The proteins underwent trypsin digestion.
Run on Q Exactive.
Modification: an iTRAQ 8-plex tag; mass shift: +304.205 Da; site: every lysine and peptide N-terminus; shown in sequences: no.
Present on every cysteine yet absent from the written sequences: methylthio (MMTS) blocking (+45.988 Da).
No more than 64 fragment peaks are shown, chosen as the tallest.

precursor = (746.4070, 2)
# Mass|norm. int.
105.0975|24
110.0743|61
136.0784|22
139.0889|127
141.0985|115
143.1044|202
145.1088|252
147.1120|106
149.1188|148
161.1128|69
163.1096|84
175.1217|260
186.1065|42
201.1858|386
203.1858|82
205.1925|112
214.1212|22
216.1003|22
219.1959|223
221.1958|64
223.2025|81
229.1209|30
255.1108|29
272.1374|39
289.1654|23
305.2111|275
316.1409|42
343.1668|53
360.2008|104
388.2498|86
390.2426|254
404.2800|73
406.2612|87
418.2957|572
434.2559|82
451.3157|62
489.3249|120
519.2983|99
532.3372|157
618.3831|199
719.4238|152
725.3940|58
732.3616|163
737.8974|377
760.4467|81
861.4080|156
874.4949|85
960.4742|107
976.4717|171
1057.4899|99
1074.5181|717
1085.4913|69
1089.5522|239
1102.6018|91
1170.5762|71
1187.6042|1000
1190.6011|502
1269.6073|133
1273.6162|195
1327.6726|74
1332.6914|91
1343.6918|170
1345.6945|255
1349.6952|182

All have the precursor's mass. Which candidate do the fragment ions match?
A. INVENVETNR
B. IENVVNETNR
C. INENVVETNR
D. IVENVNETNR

INVENVETNR, candidate A. Matched b and y ions stand at 11 for A, 7 for B, 8 for C and 7 for D.

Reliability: 0.99
Peak identities: y1 = 175.1217; y2 = 289.1654; y6 = 732.3616; y7 = 861.4080; y8 = 960.4742; y9 = 1074.5181; b1 = 418.2957; b2 = 532.3372; b4 = 760.4467; b5 = 874.4949; b7 = 1102.6018; y2-NH3 = 272.1374; y9-NH3 = 1057.4899; parent-NH3++ = 737.8974; intact tag = 305.2111